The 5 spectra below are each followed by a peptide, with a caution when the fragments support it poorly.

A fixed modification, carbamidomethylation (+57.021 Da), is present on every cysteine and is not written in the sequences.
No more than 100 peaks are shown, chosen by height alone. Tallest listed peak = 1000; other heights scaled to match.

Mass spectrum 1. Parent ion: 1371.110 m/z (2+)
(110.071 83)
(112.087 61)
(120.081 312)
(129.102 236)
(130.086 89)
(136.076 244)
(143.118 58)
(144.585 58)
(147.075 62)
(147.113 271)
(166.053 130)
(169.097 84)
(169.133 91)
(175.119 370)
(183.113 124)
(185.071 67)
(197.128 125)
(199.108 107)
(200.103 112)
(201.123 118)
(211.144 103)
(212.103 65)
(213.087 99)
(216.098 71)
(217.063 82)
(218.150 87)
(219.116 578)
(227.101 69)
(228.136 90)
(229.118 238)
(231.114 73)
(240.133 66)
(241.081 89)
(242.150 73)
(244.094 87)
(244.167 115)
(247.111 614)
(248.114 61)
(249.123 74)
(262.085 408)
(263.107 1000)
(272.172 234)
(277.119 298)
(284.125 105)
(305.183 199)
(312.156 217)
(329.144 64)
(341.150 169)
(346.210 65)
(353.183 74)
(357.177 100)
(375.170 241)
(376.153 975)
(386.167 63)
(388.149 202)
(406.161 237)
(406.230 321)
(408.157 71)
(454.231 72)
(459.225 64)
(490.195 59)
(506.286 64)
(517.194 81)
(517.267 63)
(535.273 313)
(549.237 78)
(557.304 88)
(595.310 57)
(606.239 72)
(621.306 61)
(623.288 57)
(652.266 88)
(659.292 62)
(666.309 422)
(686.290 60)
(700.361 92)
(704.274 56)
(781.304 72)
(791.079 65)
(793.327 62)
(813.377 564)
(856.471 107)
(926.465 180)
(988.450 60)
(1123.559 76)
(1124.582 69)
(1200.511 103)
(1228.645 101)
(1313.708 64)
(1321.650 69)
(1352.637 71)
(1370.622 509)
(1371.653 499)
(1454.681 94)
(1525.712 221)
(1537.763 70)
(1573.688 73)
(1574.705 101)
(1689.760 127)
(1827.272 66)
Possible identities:
#1 M[Oxidation]VEFEEAQAYADENGLLFMETSAK as its M+2 isotope	more likely than not
#2 M[Oxidation]VEFEEAQ[Deamidated]AYADENGLLFMETSAK as its M+1 isotope	less likely
Labelled peaks (first sequence): imm(F) = 120.08, y1-H2O = 129.10, y1-NH3 = 130.09, imm(Y) = 136.08, y1 = 147.11, b2-CH4SO = 183.11, y2-NH3 = 201.12, y2 = 218.15, a2 = 219.12, b2 = 247.11, b2 13C = 248.11, y3 = 305.18, b3-CH4SO = 312.16, int(EAQ) = 329.14, b3 = 376.15, int(EFE-H2O) = 388.15, int(EFE) = 406.16, y4 = 406.23, int(FME) = 408.16, b4-CH4SO = 459.23, y5-H2O = 517.27, y5 = 535.27, b5 = 652.27, y6 = 666.31, b6 = 781.30, y7 = 813.38, y8 = 926.47, y12-H2O = 1321.65, y13 = 1454.68, y14 = 1525.71

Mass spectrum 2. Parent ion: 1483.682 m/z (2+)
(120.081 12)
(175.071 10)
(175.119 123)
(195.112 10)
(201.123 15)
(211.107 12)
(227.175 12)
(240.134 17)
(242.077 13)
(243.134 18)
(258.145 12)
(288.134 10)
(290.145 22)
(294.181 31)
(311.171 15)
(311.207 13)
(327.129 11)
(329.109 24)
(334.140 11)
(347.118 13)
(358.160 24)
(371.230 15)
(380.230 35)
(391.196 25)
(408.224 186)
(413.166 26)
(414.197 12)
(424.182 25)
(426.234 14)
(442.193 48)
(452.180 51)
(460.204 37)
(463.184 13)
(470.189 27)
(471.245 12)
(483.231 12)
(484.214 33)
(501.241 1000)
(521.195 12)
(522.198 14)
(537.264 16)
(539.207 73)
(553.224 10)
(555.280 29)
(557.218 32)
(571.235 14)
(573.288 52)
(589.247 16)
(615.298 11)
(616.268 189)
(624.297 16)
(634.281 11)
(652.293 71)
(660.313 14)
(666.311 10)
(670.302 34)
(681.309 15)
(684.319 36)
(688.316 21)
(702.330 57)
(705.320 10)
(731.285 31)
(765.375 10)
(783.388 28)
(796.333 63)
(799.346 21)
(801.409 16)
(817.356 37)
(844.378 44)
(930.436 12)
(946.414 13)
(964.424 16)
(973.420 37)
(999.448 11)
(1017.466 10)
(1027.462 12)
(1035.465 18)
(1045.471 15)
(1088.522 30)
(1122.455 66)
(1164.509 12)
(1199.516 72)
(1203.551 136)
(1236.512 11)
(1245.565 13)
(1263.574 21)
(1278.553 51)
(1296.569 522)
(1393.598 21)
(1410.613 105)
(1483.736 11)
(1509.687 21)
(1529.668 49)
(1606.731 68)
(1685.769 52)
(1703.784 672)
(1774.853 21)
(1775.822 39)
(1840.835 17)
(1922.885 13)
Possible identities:
#1 EVN[Deamidated]SGSLLEDFAPPVNPPEEIDDPNDR	highly likely
Calculated monoisotopic mass: 2965.3465 Da
Labelled peaks: imm(F) = 120.08, y1 = 175.12, int(PP) = 195.11, a2 = 201.12, b2-H2O = 211.11, int(LL) = 227.18, int(GSL-H2O) = 240.13, int(LE) = 243.13, int(GSL) = 258.15, y2 = 290.15, int(PPV) = 294.18, int(PVN) = 311.17, int(DPN) = 327.13, int(DFA) = 334.14, int(N[Deamidated]SGS) = 347.12, int(LED) = 358.16, int(GSLL) = 371.23, int(PPVN) = 408.22, b4-H2O = 413.17, int(EDFA) = 463.18, b5-H2O = 470.19, int(LLED) = 471.25, y4-H2O = 483.23, y4-NH3 = 484.21, y4 = 501.24, b6-H2O = 557.22, y5 = 616.27, b7-H2O = 670.30, int(PPEEID) = 681.31, b7 = 688.32, b8-H2O = 783.39, y7 = 844.38, b9 = 930.44, y8 = 973.42, a10 = 1017.47, b10-H2O = 1027.46, b10 = 1045.47, y10 = 1199.52, b12-H2O = 1245.57, b12 = 1263.57, y11-H2O = 1278.55, y11 = 1296.57, y12 = 1410.61, y13 = 1509.69, y14 = 1606.73, y15-H2O = 1685.77, y15 = 1703.78

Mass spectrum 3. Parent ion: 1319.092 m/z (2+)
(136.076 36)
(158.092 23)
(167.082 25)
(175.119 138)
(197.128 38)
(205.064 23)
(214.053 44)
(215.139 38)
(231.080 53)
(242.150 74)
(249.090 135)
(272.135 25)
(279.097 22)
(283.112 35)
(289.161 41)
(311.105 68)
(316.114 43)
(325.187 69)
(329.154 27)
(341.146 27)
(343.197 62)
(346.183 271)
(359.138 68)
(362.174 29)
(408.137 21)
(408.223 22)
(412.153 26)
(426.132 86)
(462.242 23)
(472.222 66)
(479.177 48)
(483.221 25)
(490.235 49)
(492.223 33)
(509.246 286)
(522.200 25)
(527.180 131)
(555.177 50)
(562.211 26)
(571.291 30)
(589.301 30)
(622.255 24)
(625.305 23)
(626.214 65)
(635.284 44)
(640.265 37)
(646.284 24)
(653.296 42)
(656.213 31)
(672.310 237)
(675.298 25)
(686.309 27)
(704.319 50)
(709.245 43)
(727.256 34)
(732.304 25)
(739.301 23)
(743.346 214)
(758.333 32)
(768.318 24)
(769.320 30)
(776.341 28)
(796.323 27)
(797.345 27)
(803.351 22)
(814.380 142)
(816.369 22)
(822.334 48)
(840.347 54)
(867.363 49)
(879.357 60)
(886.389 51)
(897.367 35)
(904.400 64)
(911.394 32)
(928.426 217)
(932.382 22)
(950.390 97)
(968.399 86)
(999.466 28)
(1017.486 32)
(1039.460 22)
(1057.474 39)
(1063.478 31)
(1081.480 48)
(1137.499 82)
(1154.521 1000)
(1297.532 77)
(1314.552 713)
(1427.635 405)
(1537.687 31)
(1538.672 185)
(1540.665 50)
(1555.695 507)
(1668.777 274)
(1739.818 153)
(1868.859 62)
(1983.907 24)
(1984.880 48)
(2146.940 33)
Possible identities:
#1 GALTM[Oxidation]YDEAIQLCPENAAYYGNR as its M+1 isotope	almost certain
Calculated monoisotopic mass: 2635.1683 Da; Taxon: Spodoptera frugiperda
Labelled peaks: imm(Y) = 136.08, y1-NH3 = 158.09, y1 = 175.12, int(LT-H2O) = 197.13, int(LT) = 215.14, int(TM[Oxidation]-H2O) = 231.08, b3 = 242.15, int(TM[Oxidation]) = 249.09, y2-NH3 = 272.14, int(YD) = 279.10, int(M[Oxidation]Y-CO) = 283.11, y2 = 289.16, int(M[Oxidation]Y) = 311.11, int(DEA) = 316.11, b4-H2O = 325.19, y3-NH3 = 329.15, int(PEN) = 341.15, b4 = 343.20, y3 = 346.18, int(LTM[Oxidation]) = 362.17, int(YDE) = 408.14, int(TM[Oxidation]Y) = 412.15, int(M[Oxidation]YD) = 426.13, b5-H2O = 472.22, int(YDEA) = 479.18, int(PENAA) = 483.22, b5 = 490.24, y4-NH3 = 492.22, y4 = 509.25, int(TM[Oxidation]YD) = 527.18, int(M[Oxidation]YDE) = 555.18, b6-CH4SO = 589.30, a6 = 625.31, b6-H2O = 635.28, int(PENAAY) = 646.28, b6 = 653.30, y5 = 672.31, y6 = 743.35, b7 = 768.32, b7 13C = 769.32, y7 = 814.38, b8-H2O = 879.36, b8 = 897.37, b9-CH4SO = 904.40, y8-NH3 = 911.39, y8 = 928.43, b9-H2O = 950.39, b9 = 968.40, b10-CH4SO = 1017.49, y9-H2O = 1039.46, y9 = 1057.47, b10-H2O = 1063.48, b10 = 1081.48, y10-NH3 = 1137.50, y10 = 1154.52, y11-NH3 = 1297.53, y11 = 1314.55, y12 = 1427.64, y13-H2O = 1537.69, y13-NH3 = 1538.67, y13 = 1555.70, y14 = 1668.78, y15 = 1739.82, y16 = 1868.86, y18 = 2146.94

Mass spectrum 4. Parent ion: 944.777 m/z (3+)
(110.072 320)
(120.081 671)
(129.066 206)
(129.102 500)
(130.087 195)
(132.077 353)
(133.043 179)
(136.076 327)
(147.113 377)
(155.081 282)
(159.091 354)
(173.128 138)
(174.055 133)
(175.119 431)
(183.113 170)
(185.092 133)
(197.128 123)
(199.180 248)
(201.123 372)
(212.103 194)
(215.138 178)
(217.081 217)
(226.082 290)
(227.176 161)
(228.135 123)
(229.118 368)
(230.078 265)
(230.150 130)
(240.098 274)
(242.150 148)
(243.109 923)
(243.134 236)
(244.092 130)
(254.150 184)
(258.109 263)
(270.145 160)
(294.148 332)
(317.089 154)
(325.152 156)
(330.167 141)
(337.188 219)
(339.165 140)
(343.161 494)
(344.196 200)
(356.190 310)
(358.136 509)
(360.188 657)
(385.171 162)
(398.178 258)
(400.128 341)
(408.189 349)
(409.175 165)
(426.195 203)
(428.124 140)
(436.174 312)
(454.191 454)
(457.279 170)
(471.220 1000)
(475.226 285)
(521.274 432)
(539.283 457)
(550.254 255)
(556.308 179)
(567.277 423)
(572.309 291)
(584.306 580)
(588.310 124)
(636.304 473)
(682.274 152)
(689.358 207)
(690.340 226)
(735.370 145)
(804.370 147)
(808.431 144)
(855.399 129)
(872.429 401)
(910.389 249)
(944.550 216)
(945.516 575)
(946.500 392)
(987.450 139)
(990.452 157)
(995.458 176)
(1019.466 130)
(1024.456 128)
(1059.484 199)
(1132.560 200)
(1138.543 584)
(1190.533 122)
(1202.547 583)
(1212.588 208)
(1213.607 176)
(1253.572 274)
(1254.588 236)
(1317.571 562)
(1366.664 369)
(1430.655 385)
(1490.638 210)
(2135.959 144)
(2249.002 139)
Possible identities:
#1 LDNQLIEQCSSLLDGSADHVDINM[Oxidation]K as its M+1 isotope	almost certain
Calculated monoisotopic mass: 2830.3113 Da
Labelled peaks: imm(H) = 110.07, y1-H2O = 129.10, y1-NH3 = 130.09, imm(C(cam)) = 133.04, y1 = 147.11, a2 = 201.12, b2 = 229.12, y2-CH4SO = 230.15, y2 = 294.15, b3-H2O = 325.15, b3 = 343.16, int(NQL) = 356.19, int(DNQ) = 358.14, y3 = 408.19, b4-NH3 = 454.19, y4-CH4SO = 457.28, b4 = 471.22, y4 = 521.27, a5 = 556.31, b5-NH3 = 567.28, b5 = 584.31, y5 = 636.30, y6 = 735.37, y7-CH4SO = 808.43, y7-NH3 = 855.40, y7 = 872.43, y8 = 987.45, y11-CH4SO = 1138.54, y11 = 1202.55, y12-CH4SO = 1253.57, y12 = 1317.57, y13-CH4SO = 1366.66, y13 = 1430.66

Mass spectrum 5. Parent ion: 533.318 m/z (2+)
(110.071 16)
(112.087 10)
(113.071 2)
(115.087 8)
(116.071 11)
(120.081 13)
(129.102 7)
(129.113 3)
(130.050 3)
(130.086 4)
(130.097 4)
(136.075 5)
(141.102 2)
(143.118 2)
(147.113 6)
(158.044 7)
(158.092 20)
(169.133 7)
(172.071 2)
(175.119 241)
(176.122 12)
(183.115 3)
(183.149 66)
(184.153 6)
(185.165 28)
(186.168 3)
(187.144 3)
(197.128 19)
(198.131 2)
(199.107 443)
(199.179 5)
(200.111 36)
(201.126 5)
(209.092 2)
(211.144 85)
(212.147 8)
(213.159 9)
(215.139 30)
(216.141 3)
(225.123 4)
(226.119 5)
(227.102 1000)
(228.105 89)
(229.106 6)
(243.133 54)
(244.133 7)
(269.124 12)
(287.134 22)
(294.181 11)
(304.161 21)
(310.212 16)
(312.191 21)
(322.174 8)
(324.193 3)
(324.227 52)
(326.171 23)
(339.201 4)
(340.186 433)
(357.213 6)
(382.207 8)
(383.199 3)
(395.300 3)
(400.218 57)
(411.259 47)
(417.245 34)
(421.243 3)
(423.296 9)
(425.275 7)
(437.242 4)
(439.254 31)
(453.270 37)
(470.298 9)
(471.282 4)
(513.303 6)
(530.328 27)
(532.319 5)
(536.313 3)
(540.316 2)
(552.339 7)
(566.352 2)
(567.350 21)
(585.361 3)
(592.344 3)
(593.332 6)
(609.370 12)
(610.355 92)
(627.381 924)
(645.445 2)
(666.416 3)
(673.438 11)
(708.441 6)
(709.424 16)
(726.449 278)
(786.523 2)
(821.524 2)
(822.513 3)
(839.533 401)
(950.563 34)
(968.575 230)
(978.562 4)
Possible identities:
#1 PEIVPILER	almost certain
Calculated monoisotopic mass: 1064.6230 Da; Peptide ends: one end was not made by the enzyme
Labelled peaks: imm(R-NH3) = 112.09, imm(R) = 129.11, y1-NH3 = 158.09, int(VP-CO) = 169.13, y1 = 175.12, y1 13C = 176.12, int(PI-CO) = 183.15, int(PI-CO) 13C = 184.15, int(IV-CO) = 185.17, int(IV-CO) 13C = 186.17, int(VP) = 197.13, int(VP) 13C = 198.13, a2 = 199.11, a2 13C = 200.11, b2-H2O = 209.09, int(PI) = 211.14, int(PI) 13C = 212.15, int(IV) = 213.16, int(EI-CO) = 215.14, int(EI-CO) 13C = 216.14, int(EI-H2O) = 225.12, b2 = 227.10, b2 13C = 228.11, int(EI) = 243.13, y2-NH3 = 287.13, y2 = 304.16, int(IVP) = 310.21, a3 = 312.19, b3-H2O = 322.17, int(PIL) = 324.23, b3 = 340.19, y3-NH3 = 400.22, a4 = 411.26, y3 = 417.25, b4-H2O = 421.24, int(IVPI) = 423.30, b4 = 439.25, int(PILE) = 453.27, y4-NH3 = 513.30, y4 = 530.33, y5-H2O = 609.37, y5-NH3 = 610.36, y5 = 627.38, y6-H2O = 708.44, y6-NH3 = 709.42, y6 = 726.45, y7-H2O = 821.52, y7-NH3 = 822.51, y7 = 839.53, y8-H2O = 950.56, y8 = 968.58

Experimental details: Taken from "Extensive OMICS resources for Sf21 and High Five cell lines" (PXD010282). The study covers Spodoptera frugiperda and Trichoplusia ni. The proteins underwent trypsin digestion. The software merged each recognised isotope cluster into one peak at charge 1.